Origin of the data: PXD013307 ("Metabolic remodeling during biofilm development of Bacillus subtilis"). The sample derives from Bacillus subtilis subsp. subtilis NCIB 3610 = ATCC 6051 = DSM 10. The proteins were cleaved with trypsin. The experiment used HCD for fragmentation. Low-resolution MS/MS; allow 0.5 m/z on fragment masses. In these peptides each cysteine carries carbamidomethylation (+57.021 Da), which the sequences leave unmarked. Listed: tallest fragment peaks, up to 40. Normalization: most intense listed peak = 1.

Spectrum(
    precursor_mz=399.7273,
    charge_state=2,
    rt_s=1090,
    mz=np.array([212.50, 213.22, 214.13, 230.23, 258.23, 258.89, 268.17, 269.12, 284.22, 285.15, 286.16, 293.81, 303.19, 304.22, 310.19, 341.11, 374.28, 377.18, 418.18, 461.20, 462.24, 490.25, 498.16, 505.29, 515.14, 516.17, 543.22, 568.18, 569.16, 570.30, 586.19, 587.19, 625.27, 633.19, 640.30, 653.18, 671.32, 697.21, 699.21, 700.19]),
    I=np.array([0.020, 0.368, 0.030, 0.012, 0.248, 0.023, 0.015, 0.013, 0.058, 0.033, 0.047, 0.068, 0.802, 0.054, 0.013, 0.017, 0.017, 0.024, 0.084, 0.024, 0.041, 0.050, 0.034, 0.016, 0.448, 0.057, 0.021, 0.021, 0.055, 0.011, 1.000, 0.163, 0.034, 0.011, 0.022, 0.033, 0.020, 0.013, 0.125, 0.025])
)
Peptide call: VIAPDQR (99%)
PTMs: none
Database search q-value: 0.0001
Protein: AB hydrolase superfamily protein YfhM (yfhM, O31581)
Location: 56-62
Species: Bacillus subtilis
Precursor neutral mass: 797.440 Da
What each peak is:
213.22 → b2
258.23 → y4++
284.22 → b3
286.16 → y2-NH3
293.81 → y5++
303.19 → y2
418.18 → y3
498.16 → y4-NH3
515.14 → y4
516.17 → y4 isotope
568.18 → y5-H2O
569.16 → y5-NH3
570.30 → y5-NH3 isotope
586.19 → y5
587.19 → y5 isotope
699.21 → y6
700.19 → y6 isotope